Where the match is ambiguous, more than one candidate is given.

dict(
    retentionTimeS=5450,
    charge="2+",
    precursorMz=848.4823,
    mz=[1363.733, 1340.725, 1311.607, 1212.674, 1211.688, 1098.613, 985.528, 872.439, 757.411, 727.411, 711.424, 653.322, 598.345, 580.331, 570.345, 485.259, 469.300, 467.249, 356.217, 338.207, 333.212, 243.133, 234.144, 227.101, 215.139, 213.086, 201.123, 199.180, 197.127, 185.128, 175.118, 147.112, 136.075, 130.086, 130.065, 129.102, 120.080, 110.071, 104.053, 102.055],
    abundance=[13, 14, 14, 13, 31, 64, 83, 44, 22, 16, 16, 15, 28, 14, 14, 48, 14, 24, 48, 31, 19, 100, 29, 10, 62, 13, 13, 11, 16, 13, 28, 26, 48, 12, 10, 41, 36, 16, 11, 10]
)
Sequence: EILELLLDTSHVVSK (prob. 0.99)
Calculated mass: 1694.9455 Da
Error: +2.7 ppm
Share of listed intensity explained: 77%
Cleavages seen: 10 of 14
Residues whose order the peaks leave open: E1-I2, T9-V12
Peak labels: {"102.06": "a1", "110.07": "imm(H)", "129.10": "y1-H2O", "130.09": "y1-NH3", "147.11": "y1", "215.14": "a2", "234.14": "y2", "243.13": "b2", "333.21": "y3", "338.21": "b3-H2O", "356.22": "b3", "467.25": "b4-H2O", "469.30": "int(ILEL)", "485.26": "b4", "570.35": "a5", "580.33": "b5-H2O", "598.35": "b5", "711.42": "b6", "727.41": "y13++", "757.41": "y7", "872.44": "y8", "985.53": "y9", "1098.61": "y10", "1211.69": "y11", "1340.73": "y12", "1363.73": "b12"}

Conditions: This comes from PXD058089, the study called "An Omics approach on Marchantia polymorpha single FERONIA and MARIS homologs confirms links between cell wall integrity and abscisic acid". The sample is from Marchantia polymorpha. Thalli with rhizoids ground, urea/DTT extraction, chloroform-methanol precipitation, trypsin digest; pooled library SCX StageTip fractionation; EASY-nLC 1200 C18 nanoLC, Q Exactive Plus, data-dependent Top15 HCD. Experimental condition: run type: fraction series; material: thallus with rhizoids; pooled conditions: Tak-1, Tak-2, Mpfer-1, Mpmri-1; extract: strong cation exchange fractionation; fraction: SCX fraction 8. Digestion of the proteins employed trypsin. How were the spectra acquired? On Q Exactive Plus, using HCD.